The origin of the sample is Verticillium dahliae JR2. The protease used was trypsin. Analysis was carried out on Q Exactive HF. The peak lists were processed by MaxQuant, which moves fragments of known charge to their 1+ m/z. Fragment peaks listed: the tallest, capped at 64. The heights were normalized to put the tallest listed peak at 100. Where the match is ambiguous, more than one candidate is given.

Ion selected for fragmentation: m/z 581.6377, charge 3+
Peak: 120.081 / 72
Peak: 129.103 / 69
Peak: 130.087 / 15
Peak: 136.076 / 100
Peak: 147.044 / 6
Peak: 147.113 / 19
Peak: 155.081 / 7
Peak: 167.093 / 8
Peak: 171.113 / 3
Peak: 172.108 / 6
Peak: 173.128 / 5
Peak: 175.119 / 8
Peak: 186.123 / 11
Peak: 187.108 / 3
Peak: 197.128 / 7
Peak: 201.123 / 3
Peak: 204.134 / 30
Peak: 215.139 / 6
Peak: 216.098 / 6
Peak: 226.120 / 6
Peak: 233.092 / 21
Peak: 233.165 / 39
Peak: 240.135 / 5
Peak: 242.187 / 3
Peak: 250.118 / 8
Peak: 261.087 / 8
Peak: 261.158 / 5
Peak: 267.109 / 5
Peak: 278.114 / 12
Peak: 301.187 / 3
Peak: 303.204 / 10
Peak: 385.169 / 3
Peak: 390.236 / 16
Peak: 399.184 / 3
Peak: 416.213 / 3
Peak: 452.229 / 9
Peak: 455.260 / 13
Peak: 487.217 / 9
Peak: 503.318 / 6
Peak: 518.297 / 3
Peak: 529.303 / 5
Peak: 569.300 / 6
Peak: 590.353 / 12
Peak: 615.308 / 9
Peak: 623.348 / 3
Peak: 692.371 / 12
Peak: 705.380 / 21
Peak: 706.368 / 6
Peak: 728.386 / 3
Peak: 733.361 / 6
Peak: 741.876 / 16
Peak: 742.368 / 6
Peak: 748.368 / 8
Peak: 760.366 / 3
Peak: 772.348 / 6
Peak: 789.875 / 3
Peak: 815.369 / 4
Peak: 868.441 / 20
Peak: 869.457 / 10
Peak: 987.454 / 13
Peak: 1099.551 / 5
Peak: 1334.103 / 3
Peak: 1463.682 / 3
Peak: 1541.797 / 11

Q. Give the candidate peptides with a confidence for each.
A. FLKENDKYDSLSVGK
Chance of being right: 99%

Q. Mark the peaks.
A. 120.081 is F immonium, 129.103 is y1-H2O, 130.087 is y1-NH3, 136.076 is Y immonium, 147.113 is y1, 173.128 is internal SL-CO, 186.123 is b3-H2O 2+, 187.108 is y2-NH3, 201.123 is internal SL, 204.134 is y2, 233.165 is a2, 242.187 is internal LK, 261.158 is b2, 303.204 is y3, 390.236 is y4, 487.217 is internal KEND, 503.318 is y5, 518.297 is b4, 590.353 is y6, 615.308 is b5-NH3, 705.380 is y7, 733.361 is y13-NH3 2+, 741.876 is y13 2+, 868.441 is y8

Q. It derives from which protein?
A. Clathrin heavy chain (BJF96_g10103, A0A2J8E1J3), residues 900 to 914.

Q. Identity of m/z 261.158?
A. The peak at m/z 261.158 is the ion b2, which here means the first 2 residues (FL), charge 1+.

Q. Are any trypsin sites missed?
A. No cut occurred after K3 and K7, so the count is 2.

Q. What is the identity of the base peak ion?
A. Identity of m/z 136.076: Y immonium - the immonium ion of tyrosine.